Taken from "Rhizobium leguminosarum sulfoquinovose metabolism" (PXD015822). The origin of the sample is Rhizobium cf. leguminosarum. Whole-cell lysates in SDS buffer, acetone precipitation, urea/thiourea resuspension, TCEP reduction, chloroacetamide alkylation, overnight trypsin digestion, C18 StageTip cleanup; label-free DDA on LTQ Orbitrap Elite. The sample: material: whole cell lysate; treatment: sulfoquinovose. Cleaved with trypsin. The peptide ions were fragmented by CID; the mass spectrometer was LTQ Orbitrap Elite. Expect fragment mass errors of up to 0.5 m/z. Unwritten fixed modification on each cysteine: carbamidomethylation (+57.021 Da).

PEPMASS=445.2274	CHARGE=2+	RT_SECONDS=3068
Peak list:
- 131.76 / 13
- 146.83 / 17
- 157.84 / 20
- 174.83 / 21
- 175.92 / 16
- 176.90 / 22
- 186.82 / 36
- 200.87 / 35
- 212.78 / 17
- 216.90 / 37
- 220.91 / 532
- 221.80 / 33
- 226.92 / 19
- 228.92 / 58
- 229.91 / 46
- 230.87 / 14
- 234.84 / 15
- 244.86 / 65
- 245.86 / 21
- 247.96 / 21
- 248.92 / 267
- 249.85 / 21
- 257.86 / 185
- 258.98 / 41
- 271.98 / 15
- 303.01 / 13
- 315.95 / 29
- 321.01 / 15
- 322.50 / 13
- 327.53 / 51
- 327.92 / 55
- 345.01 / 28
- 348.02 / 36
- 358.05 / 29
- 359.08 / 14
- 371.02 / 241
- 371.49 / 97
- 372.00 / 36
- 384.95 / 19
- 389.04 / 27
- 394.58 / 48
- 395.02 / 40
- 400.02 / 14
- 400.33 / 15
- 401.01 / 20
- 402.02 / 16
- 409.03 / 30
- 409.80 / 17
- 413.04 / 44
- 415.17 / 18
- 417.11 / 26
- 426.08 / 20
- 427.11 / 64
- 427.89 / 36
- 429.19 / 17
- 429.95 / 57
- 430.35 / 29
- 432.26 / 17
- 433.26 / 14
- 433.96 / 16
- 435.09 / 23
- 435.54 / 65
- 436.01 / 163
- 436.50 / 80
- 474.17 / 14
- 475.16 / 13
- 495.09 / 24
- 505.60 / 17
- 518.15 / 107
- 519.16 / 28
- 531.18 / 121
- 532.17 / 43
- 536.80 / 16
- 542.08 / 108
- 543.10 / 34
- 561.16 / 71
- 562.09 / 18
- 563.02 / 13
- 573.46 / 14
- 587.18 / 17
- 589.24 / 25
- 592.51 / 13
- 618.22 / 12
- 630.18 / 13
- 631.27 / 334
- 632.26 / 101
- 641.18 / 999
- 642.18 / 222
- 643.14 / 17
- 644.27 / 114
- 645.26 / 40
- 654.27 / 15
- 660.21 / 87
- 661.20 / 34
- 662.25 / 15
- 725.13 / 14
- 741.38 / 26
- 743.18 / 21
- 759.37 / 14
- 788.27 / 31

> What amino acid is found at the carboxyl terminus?
K = lysine.

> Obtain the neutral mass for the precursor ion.
It comes to 888.440 Da, via (m/z − 1.00728) × 2.

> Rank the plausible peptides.
TFVM(+15.99)FTK
Confidence: high, 95%

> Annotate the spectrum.
a2 (220.91); y2 (247.96); b2 (248.92); b3 (348.02); y3 (395.02); prec-H2O^2+ (436.01); b4 (495.09); y4 (542.08); y4 M+1 (543.10); y5 (641.18); b6 (743.18); y6 (788.27)